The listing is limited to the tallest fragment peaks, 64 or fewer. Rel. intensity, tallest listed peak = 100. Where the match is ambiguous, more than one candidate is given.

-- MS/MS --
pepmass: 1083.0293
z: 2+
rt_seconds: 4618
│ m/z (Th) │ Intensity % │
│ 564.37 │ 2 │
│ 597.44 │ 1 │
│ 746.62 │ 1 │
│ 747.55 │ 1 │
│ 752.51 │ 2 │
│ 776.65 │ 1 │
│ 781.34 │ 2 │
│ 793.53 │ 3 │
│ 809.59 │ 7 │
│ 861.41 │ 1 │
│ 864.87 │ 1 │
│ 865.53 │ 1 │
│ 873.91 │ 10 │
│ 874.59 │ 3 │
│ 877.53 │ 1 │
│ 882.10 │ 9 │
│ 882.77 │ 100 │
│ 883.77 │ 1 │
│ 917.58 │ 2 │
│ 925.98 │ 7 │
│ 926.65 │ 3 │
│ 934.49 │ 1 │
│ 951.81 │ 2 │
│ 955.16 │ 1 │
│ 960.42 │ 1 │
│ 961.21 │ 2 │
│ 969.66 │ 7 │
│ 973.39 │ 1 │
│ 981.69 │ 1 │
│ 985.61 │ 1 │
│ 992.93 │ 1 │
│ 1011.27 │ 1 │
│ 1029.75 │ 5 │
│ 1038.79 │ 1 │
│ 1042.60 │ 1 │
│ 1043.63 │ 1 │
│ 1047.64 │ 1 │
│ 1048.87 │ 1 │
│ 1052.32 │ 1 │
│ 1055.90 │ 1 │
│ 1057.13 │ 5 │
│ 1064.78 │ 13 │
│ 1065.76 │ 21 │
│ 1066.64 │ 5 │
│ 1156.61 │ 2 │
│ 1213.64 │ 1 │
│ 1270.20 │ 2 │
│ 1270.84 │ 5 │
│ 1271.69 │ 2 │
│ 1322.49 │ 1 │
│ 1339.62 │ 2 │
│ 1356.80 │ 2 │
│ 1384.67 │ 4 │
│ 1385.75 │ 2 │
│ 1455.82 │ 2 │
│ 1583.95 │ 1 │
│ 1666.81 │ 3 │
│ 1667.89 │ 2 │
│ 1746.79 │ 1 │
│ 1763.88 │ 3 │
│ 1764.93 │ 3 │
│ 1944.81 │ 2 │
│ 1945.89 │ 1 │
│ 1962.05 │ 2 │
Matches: {"INSSPPNANGGGGGGLGGMFNVGK[Label:13C(6)]": 0.99}
Mods: a heavy SILAC label on K24; Theoretical neutral mass: 2164.0427 Da; Explained intensity: 52%; Protein: Mitochondrial inner membrane m-AAA protease component YTA10 (AFG3, P39925); Position in protein: 248-271; Taxon: Saccharomyces cerevisiae; Order not fixed by the main ion series: I1-N2, P6-A8, N9-G11, G14-K24
Fragment annotation: 781.34 b8, 873.91 y20-NH3++ or y20-H2O++, 882.77 y20++, 925.98 y21++, 969.66 y22++, 1042.60 y11, 1156.61 y13, 1384.67 y16, 1385.75 y16 isotope, 1666.81 y19, 1667.89 y19 isotope, 1763.88 y20, 1764.93 y20 isotope

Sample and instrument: Taxon: Saccharomyces cerevisiae. Sample conditions: run type: fraction series; material: mother cells; time: one synchronized cell cycle from virgin G1 cells; fraction: 23. The digest was prepared with trypsin. Data were collected on LTQ Orbitrap. The fragment scans are low resolution (about ±0.5 m/z).